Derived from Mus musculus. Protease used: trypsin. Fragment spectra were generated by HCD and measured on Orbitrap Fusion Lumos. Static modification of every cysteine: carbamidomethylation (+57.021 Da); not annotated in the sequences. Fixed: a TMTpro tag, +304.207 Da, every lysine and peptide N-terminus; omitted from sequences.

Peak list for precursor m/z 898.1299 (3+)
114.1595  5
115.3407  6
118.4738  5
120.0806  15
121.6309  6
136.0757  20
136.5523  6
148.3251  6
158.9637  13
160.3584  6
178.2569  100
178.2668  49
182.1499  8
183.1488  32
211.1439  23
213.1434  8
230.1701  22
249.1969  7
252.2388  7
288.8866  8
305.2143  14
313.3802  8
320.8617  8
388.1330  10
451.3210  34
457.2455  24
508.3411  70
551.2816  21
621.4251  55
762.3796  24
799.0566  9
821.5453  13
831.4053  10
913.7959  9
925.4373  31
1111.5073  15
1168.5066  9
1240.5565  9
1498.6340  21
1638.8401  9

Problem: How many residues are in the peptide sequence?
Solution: It has 19 residues.

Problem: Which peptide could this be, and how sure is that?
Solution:
1. MDGPGYGEEEEPLYTVLGK (confidence 99%)

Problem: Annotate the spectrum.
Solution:
mz,ion
136.08,Y immonium
183.15,internal PL-28
211.14,internal PL
305.21,tag ion
388.13,internal EEE
451.32,y1
508.34,y2
551.28,b2
621.43,y3
762.38,b5
821.55,y5
925.44,b6
1111.51,b8
1240.56,b9
1498.63,b11

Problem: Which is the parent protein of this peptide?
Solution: DDB1- and CUL4-associated factor 13 (Dcaf13, Q6PAC3), residues 138 to 156.